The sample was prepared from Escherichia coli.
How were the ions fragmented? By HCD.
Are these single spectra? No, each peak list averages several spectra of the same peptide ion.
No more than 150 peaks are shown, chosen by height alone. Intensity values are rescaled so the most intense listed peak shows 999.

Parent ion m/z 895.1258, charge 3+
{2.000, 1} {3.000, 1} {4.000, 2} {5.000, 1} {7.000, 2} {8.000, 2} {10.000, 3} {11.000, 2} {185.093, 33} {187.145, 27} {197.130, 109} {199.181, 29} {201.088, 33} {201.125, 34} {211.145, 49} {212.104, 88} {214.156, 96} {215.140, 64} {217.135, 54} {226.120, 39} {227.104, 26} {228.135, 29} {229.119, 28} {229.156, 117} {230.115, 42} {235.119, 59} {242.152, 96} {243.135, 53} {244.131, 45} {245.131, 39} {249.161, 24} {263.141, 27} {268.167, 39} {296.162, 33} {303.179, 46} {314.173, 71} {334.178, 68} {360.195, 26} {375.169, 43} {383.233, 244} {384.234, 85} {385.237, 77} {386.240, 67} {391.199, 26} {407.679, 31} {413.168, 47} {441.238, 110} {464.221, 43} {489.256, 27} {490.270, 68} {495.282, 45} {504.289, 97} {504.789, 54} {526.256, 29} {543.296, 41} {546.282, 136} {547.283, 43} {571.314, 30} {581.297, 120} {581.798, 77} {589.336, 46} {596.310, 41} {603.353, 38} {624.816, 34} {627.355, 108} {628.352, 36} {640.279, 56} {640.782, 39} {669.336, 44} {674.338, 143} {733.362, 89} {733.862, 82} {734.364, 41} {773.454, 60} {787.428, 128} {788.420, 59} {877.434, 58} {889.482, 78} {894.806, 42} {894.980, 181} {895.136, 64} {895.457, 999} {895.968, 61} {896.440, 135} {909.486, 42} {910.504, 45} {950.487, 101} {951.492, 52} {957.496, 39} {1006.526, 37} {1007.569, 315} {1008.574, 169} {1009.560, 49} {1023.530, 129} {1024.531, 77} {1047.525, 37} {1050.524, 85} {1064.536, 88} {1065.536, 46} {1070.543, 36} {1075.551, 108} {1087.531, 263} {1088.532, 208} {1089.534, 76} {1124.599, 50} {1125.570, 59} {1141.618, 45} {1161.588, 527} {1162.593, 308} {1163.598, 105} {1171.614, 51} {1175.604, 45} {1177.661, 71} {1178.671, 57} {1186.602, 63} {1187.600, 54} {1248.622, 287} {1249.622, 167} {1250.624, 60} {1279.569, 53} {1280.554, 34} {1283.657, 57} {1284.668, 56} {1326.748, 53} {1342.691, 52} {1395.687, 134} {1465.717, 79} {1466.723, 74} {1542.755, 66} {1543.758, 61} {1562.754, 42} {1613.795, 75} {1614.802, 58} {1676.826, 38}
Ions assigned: 303.179 (y2 +QR), 489.256 (y3 +W), 245.131 (y3++), 546.282 (y4 +G), 674.338 (y5 +Q), 787.428 (y6 +L), 950.487 (y7 +Y), 1064.536 (y8 +N), 1161.588 (y9 +P), 581.297 (y9++), 1248.622 (y10 +S), 624.816 (y10++), 1395.687 (y11 +F), 1542.755 (y12 +F), 1613.795 (y13 +A), 242.152 (b2 +QL), 957.496 (b9), 1141.618 (b11 +IA), 571.314 (b11++), 1047.525 (y8-NH3), 296.162 (b3-NH3), 596.310 (b6-H2O), 1124.599 (b11-NH3), 214.156 (a2), 895.136 (precursor+++), 375.169 (PNY internal), 391.199 (NYL internal), 547.283 (y4 isotope), 581.798 (y9++ isotope), 788.420 (y6 isotope), 951.492 (y7 isotope), 1065.536 (y8 isotope), 1162.593 (y9 isotope), 1163.598 (y9 2nd isotope), 1249.622 (y10 isotope), 1250.624 (y10 2nd isotope), 1543.758 (y12 isotope), 1614.802 (y13 isotope)
Best match: QLASVDKNTIAFFSPNYLQGWQR
Match confidence: firm, 99%
Alternatives: none in contention
Modifications: none; Elemental formula: C123H183N33O35; Backbone bonds with an ion: 14 of 22; From protein: TDP-N-acetylfucosamine:lipid II N-acetylfucosaminyltransferase (wecF, P56258); Order taken from the database: Q1-L2, A3-T9, Q22-R23